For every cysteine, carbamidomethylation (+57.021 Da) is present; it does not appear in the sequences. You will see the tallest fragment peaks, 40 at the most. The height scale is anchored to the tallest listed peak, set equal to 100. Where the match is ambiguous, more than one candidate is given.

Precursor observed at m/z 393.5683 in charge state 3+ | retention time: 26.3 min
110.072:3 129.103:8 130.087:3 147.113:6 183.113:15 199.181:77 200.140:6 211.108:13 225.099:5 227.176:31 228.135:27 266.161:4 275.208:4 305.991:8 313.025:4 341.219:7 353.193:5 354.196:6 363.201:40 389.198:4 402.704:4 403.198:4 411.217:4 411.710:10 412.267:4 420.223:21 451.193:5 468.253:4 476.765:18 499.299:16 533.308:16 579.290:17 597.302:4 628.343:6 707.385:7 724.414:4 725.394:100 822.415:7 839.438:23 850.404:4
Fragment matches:
ion	m/z
y1	147.113
y2	275.208
y3	412.267
y4	499.299
y5	628.343
y6	725.394
y6++	363.201
y7	839.438
y7++	420.223
y8++	476.765
y9++	533.308
b2	227.176
y1-H2O	129.103
y1-NH3	130.087
y6-H2O	707.385
y6-H2O++	354.196
y7-NH3	822.415
y7-H2O++	411.217
y7-NH3++	411.710
y8-NH3++	468.253
a2	199.181
internal LN-CO	200.140
internal SH	225.099
internal LN	228.135
internal HK	266.161
internal LLN	341.219
internal SHK	353.193
internal PQ(deam)SH	451.193
internal PQ(deam)SHK	579.290
imm H	110.072
Sequence: ILLNPQ(deam)SHKK
Conf.: firm, 99%
Not ruled out: none
Formula: C53H91N15O15; Explained intensity: 89%; Cleavages seen: 9 of 9; Protein's organism: Homo sapiens

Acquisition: Species: Homo sapiens. Digestion: trypsin. Ions fragmented via HCD.